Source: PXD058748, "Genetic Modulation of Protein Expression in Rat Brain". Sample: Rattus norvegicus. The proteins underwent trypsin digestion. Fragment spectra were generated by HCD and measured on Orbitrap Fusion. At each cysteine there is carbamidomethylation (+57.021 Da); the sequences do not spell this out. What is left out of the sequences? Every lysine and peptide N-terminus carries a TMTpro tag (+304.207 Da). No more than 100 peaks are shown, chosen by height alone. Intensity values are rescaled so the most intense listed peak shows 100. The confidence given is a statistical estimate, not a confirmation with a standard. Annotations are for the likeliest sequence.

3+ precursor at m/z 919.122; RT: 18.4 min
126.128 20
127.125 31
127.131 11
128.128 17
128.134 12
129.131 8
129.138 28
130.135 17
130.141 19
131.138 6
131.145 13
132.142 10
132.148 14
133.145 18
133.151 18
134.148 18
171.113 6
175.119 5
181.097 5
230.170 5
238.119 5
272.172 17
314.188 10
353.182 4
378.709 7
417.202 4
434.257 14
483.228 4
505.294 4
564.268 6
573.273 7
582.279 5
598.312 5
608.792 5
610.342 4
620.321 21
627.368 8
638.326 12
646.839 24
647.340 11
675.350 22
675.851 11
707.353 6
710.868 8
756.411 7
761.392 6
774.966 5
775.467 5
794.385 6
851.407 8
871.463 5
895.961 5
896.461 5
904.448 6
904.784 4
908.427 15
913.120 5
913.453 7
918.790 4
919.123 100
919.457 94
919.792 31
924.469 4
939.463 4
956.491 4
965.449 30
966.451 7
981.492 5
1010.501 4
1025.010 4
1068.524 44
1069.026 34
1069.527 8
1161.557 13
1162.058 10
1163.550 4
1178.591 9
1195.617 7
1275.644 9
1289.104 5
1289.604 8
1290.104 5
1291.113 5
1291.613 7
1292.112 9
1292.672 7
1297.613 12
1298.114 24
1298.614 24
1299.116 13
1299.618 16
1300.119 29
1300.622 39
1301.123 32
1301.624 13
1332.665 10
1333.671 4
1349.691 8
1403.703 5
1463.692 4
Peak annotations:
919.12 → prec(3+)
919.46 → prec(3+)+i
1068.52 → y23(2+)
1069.03 → y23(2+)+i
919.79 → prec(3+)+2i
127.13 → tag reporter
965.45 → b8
129.14 → tag reporter
646.84 → y12(2+)
675.35 → y13(2+)
620.32 → b3
126.13 → tag reporter
130.14 → tag reporter
133.15 → tag reporter
133.15 → tag reporter
134.15 → tag reporter
130.14 → tag reporter
128.13 → tag reporter
272.17 → y2
908.43 → b7
434.26 → b1
132.15 → tag reporter
131.15 → tag reporter
1161.56 → y25(2+)
128.13 → tag reporter
638.33 → y12-NH3(2+)
675.85 → y13(2+)+i
127.13 → tag reporter
647.34 → y12(2+)+i
1162.06 → y25(2+)+i
132.14 → tag reporter
314.19 → y5(2+)
1332.67 → y13-NH3
1178.59 → y11-NH3
1275.64 → y12-NH3
710.87 → y14(2+)
1069.53 → y23(2+)+2i
627.37 → y5
1349.69 → y13
851.41 → b6
129.13 → tag reporter
378.71 → y6(2+)
1292.67 → y12
756.41 → y6
913.45 → prec-H2O(3+)+i
1195.62 → y11
966.45 → b8+i
131.14 → tag reporter
707.35 → b4
794.39 → b5
761.39 → y15(2+)
981.49 → y21(2+)
896.46 → y18(2+)+i
598.31 → y11(2+)
895.96 → y18(2+)
175.12 → y1
913.12 → prec-H2O(3+)
1403.70 → y14-NH3
956.49 → y8
505.29 → b2
1463.69 → b14
939.46 → y8-NH3
1010.50 → y9-NH3
610.34 → y5-NH3
1163.55 → b10
1025.01 → y22(2+)
1333.67 → y13-NH3+i
924.47 → y19(2+)
Assignment: EADSSGGGPTATAGPPAAAEEAQRPR, probability 0.99
Mods: only the fixed ones | Chemical formula: C107[13C]7H184N34[15N]2O43 | Bonds covered: 19 of 25 | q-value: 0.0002 | From protein: MTSS I-BAR domain containing 1 (Mtss1, A0ABK0LKU5) | Observed mass: 2754.344 Da | Stretches of unproven order: P9-T10, P16-A18, A19-E20, A22-R24